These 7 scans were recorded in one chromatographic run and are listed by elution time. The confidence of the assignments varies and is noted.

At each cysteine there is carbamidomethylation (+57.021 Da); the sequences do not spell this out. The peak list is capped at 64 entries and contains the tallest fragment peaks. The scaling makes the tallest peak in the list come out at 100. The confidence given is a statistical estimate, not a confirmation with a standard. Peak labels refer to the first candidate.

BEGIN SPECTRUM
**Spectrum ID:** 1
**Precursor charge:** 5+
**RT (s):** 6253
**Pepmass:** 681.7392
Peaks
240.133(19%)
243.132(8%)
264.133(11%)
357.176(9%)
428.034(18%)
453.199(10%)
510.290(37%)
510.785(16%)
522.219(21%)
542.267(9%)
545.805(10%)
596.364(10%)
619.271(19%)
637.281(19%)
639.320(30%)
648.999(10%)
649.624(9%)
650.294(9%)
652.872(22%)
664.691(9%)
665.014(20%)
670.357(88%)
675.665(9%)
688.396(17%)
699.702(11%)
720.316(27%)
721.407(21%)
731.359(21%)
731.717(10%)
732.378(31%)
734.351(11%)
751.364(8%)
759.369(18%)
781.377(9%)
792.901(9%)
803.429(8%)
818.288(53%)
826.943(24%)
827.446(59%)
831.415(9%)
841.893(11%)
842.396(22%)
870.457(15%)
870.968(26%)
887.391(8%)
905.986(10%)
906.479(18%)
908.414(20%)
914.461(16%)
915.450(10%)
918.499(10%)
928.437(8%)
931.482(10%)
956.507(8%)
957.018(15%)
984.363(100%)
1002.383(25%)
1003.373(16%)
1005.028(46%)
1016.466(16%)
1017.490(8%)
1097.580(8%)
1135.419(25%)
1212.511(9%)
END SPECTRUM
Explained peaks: y(5) (596.36) | y(10)++ (510.29) | y(11)++ +A (545.81) | y(13)++ +TL (652.87) | y(14)++ +H (721.41) | y(16)++ +PN (826.94) | y(17)++ +S (870.46) | y(18)++ +A (905.99) | y(19)++ +T (956.51) | y(20)++ +P (1005.03) | y(20)+++ (670.36) | y(22)+++ +PS (731.72) | b(7) (818.29) | b(9) +PS (1002.38) | b(11) +PL (1212.51) | b(7)-H3PO4 (720.32) | b(9)-H2O (984.36) | int(APA) (240.13) | int(SPTA) (357.18) | int(PPEE) (453.20) | int(PPEEPS) (637.28) | y(19)++ isotope (957.02)
Proposed peptide: TPS(+79.97)PPEEPSPLPSPTASPNHTLAPASPAPARPR - 0.50; T(+79.97)PSPPEEPSPLPSPTASPNHTLAPASPAPARPR - 0.35; none of these - 0.15
These differ only in where the modification sits.

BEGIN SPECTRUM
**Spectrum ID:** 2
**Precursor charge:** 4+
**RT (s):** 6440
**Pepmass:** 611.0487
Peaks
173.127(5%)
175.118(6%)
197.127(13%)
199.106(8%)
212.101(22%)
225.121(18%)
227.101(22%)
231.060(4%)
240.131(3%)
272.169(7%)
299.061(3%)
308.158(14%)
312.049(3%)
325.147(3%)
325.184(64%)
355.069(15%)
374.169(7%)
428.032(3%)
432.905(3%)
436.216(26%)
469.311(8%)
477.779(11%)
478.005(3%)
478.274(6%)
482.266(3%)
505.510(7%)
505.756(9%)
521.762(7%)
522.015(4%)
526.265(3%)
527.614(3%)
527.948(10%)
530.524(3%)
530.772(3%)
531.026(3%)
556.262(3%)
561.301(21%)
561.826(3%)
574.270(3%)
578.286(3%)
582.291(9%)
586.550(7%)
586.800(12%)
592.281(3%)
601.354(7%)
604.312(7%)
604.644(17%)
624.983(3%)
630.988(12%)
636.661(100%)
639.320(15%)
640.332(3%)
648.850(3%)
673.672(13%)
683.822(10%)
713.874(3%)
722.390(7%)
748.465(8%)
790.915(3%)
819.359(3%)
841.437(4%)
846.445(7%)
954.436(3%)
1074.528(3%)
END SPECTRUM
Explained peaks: y(1) +R (175.12) | y(2) +P (272.17) | y(9)++ (477.78) | y(12)++ +GRE (648.85) | y(12)+++ (432.91) | y(13)++ +F (722.39) | y(14)++ +H (790.92) | y(14)+++ (527.61) | y(15)++ +T (841.44) | y(15)+++ (561.30) | y(16)+++ +E (604.31) | y(17)+++ +P (636.66) | b(2) +(-17.03)-QL (225.12) | y(12)-NH3++ (640.33) | y(13)-NH3++ (713.87) | b(3)-H3PO4 (308.16) | b(4)-H3PO4 (436.22) | b(14)-H2O++ (819.36) | a(2) (197.13) | prec-H3PO4++++ (586.55) | int(PE-CO) (199.11) | int(PE) (227.10) | int(PAA) (240.13) | prec-H3PO4++++ isotope (586.80)
Proposed peptide: (-17.03)-QLT(+79.97)QPETHFGREPAATVSRPR - 0.98

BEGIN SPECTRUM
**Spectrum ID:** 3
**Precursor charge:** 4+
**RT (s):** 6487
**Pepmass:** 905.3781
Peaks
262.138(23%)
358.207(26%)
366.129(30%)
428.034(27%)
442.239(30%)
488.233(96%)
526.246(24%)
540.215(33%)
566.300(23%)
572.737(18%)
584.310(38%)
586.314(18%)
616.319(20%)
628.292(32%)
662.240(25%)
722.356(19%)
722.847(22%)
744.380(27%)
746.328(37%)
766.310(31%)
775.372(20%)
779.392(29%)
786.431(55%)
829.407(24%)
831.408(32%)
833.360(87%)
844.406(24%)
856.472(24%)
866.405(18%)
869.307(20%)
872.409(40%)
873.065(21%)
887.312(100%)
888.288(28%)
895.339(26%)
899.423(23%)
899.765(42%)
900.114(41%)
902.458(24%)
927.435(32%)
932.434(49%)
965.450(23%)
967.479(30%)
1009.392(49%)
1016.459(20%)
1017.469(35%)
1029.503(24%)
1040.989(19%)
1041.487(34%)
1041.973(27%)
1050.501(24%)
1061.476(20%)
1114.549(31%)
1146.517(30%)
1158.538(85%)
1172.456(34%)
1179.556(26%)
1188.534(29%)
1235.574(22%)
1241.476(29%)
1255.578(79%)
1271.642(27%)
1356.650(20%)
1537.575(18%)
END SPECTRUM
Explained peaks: y(4) (526.25) | y(6) +GY (746.33) | y(7) +S (833.36) | y(8) +V (932.43) | y(9) +E (1061.48) | y(10) +P (1158.54) | y(11) +P (1255.58) | y(11)++ (628.29) | b(4) (540.22) | b(6) +PE (766.31) | b(7) +E (895.34) | b(9) +GG (1009.39) | b(10) +Y (1172.46) | b(13) +SYD (1537.58) | b(4)-H3PO4 (442.24) | b(11)-H2O (1241.48) | int(SYD) (366.13)
Proposed peptide: TTRT(+79.97)PEEGGYSYDISEKTTS(+79.97)PPEVSGYSYEK - 0.30; T(+79.97)TRTPEEGGYSYDISEKTTS(+79.97)PPEVSGYSYEK - 0.10; TT(+79.97)RTPEEGGYSYDISEKTTS(+79.97)PPEVSGYSYEK - 0.10; TTRT(+79.97)PEEGGYSYDIS(+79.97)EKTTSPPEVSGYSYEK - 0.10; none of these - 0.40
These differ only in where the modification sits.

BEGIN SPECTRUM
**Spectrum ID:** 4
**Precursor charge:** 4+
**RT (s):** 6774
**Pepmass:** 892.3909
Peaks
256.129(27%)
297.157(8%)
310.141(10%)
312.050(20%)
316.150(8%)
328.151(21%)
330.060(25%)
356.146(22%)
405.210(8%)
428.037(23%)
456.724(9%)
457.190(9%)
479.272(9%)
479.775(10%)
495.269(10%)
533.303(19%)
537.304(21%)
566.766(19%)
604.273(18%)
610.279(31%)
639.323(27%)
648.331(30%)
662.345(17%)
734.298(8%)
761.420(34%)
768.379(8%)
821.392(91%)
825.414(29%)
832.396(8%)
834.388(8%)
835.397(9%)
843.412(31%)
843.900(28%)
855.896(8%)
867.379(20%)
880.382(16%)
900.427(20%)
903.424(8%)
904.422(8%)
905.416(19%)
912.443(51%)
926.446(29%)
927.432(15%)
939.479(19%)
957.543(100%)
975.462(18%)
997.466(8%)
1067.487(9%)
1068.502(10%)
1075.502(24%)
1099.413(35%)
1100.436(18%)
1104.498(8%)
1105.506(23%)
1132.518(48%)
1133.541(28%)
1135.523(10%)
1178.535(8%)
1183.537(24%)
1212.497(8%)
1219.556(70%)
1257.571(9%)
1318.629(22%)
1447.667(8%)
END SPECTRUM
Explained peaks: y(3) +TER (405.21) | y(4) +K (533.30) | y(5) +E (662.35) | y(6) +Y (825.41) | y(7) +S (912.44) | y(7)++ (456.72) | y(8) +Y (1075.50) | y(9) +G (1132.52) | y(9)++ (566.77) | y(10) +S (1219.56) | y(10)++ (610.28) | y(11) +V (1318.63) | y(12) +E (1447.67) | y(14)++ +PP (821.39) | b(3) +TPE (328.15) | b(4) +E (457.19) | b(7) +GGY (734.30) | b(10) +SYD (1099.41) | b(11) +I (1212.50) | y(15)-H3PO4++ (855.90) | b(3)-H2O (310.14) | int(DIS) (316.15) | int(PEE) (356.15)
Proposed peptide: TPEEGGYSYDISEKTTS(+79.97)PPEVSGYSYEKTER - 0.95

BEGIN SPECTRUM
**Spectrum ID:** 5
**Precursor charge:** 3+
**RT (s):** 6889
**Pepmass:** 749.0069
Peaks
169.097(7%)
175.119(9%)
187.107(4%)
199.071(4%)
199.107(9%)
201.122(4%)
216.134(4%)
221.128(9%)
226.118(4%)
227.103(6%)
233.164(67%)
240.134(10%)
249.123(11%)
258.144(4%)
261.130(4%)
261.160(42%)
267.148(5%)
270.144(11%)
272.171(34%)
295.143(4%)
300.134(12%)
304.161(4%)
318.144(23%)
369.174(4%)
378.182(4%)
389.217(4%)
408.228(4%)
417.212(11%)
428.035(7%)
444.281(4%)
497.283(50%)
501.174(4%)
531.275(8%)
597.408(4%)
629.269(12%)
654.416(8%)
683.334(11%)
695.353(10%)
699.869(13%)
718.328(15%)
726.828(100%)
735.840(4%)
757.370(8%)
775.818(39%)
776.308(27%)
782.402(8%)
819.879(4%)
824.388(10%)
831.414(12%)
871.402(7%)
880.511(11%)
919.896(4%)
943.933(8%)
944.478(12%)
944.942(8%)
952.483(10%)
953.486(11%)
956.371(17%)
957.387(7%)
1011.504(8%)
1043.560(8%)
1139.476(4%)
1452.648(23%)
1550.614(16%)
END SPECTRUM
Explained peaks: y(1) +R (175.12) | y(2) +P (272.17) | y(4) +PQ (497.28) | y(13)++ (775.82) | b(2) +LF (261.16) | b(3) +F (408.23) | y(6)-H3PO4 (695.35) | y(7)-H3PO4 (824.39) | y(8)-H3PO4 (952.48) | y(13)-H3PO4 (1452.65) | y(13)-H3PO4++ (726.83) | y(15)-H3PO4++ (819.88) | y(17)-H3PO4++ (943.93) | b(13)-NH3++ (718.33) | a(2) (233.16) | int(SV-H2O) (169.10) | int(SV) (187.11) | int(FT-CO) (221.13) | int(PQ) (226.12) | int(EK-H2O) (240.13) | int(FT) (249.12) | int(EK) (258.14) | int(FF-CO) (267.15) | int(FF) (295.14) | int(PGGCE) (501.17) | int(PGGCEK) (629.27) | y(8)-H3PO4 isotope (953.49)
Proposed peptide: LFFTSVPGGCEKEES(+79.97)PQPR - 0.99

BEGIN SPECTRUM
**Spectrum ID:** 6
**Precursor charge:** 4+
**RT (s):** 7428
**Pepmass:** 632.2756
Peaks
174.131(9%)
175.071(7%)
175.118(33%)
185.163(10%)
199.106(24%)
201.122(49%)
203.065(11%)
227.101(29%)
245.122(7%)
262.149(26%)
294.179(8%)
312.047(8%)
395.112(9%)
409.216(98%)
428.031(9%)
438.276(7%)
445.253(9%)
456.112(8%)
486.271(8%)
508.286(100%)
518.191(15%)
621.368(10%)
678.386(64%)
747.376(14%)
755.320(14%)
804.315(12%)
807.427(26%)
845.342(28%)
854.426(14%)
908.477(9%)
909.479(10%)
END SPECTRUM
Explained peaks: y(1) +R (175.12) | y(2) +S (262.15) | y(3) +F (409.22) | y(4) +V (508.29) | y(5) +L (621.37) | y(6) +G (678.39) | y(7) +E (807.43) | y(8) +T (908.48) | b(2) +SL (201.12) | y(2)-NH3 (245.12) | int(PE-CO) (199.11) | int(PE) (227.10) | y(8) isotope (909.48)
Proposed peptide: SLPELDRDKS(+79.97)DS(+79.97)DTEGLVFSR - 0.60; S(+79.97)LPELDRDKS(+79.97)DSDTEGLVFSR - 0.10; S(+79.97)LPELDRDKSDS(+79.97)DTEGLVFSR - 0.10; none of these - 0.20
These differ only in where the modification sits.

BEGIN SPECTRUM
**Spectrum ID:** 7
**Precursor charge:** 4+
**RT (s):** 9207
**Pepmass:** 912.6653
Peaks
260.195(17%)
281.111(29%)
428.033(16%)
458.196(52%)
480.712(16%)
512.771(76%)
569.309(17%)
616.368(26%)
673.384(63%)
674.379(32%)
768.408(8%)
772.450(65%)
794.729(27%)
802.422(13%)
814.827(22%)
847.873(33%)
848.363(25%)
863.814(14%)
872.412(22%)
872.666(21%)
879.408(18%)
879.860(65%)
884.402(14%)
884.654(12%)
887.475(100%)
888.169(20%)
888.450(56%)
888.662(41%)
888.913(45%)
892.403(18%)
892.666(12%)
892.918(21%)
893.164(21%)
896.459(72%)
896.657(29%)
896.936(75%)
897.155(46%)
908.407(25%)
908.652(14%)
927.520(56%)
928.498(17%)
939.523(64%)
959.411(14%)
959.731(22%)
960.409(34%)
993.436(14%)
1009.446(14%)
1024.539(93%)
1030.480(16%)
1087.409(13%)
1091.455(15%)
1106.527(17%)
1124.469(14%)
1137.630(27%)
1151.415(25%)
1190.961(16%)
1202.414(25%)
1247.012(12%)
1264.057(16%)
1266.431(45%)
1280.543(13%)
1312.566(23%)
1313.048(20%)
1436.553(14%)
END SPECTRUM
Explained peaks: y(2) +IK (260.20) | y(6) (616.37) | y(7) +G (673.38) | y(8) +V (772.45) | y(9) +D (887.48) | y(10) +H (1024.54) | y(10)++ (512.77) | y(11) +L (1137.63) | y(11)++ (569.31) | y(17)++ (896.46) | y(20)++ +PRS(+79.97) (1106.53) | y(22)+++ +GL (794.73) | b(4) (458.20) | b(11) (1151.42) | b(12) +D (1266.43) | b(14) +GL (1436.55) | b(24)++ (1312.57) | b(26)+++ +HD (959.41) | b(17)-H3PO4++ (879.86) | b(22)-NH3++ (1190.96) | b(23)-H2O++ (1247.01) | prec-H3PO4++++ (888.17) | prec-CH4SO++++ (896.66) | prec-NH3++++ (908.41) | prec-NH3++++ isotope (908.65)
Proposed peptide: RGEDAGM(+15.99)SSEDDGLPRS(+79.97)PPEMSLLHDVGPGTTIK - 0.90

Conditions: Species in the dataset: Macaca mulatta and Rattus norvegicus. Recorded for this sample: material: dorsolateral prefrontal cortex; time: 28.6 years of age; age group: aged; extract: heat-stable fraction, TiO2 phosphopeptide enrichment. Digestion enzyme: trypsin. For these measurements the instrument was Q Exactive.